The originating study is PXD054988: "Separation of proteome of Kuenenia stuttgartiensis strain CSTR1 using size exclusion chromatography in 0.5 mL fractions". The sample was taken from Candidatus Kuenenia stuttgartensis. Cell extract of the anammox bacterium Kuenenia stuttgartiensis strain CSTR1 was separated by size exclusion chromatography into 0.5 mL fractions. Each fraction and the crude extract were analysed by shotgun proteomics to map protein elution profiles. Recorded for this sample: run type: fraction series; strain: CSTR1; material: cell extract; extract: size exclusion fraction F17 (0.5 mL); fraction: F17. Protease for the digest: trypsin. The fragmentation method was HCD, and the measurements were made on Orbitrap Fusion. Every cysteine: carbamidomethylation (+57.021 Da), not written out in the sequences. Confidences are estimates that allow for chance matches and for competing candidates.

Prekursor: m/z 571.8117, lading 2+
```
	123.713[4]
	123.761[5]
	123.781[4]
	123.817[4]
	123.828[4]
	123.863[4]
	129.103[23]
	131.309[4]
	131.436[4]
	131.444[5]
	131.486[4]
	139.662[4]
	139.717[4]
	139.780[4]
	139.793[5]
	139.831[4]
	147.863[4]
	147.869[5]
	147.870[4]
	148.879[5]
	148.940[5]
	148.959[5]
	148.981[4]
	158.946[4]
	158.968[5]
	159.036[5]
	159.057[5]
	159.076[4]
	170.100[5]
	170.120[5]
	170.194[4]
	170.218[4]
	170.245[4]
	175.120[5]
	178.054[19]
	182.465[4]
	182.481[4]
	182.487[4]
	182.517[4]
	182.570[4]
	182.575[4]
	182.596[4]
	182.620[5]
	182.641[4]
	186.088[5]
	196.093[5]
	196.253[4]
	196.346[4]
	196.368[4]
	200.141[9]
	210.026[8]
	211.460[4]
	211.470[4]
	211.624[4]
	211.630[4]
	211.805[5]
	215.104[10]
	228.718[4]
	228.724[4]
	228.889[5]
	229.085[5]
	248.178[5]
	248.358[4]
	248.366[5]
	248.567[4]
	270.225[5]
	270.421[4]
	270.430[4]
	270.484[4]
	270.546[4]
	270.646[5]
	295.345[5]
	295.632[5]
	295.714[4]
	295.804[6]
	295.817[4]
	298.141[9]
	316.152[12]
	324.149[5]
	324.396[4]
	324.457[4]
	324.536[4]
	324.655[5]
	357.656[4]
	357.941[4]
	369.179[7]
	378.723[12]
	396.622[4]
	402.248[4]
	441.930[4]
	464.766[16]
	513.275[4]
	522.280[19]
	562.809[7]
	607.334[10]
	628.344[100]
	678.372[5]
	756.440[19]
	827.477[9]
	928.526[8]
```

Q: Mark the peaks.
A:
175.120: y1
402.248: y3
628.344: y5
756.440: y6
378.723: y6++
827.477: y7
928.526: y8
464.766: y8++
522.280: y9++
215.104: b2
316.152: b3
513.275: y4-H2O
298.141: b3-H2O
369.179: b4-H2O
562.809: prec-H2O++

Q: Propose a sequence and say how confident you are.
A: VDTAKPENIR (0.99)

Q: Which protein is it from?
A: GTPase (KsCSTR_10150, A0A6G7GM15, Kuenenia stuttgartiensis), residues 272 to 281; the same sequence is also encoded elsewhere (other genes: 2).

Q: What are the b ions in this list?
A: b2 and b3.

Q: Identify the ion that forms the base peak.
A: What appears at m/z 628.344 is y5, namely the last 5 residues (PENIR), charge 1+.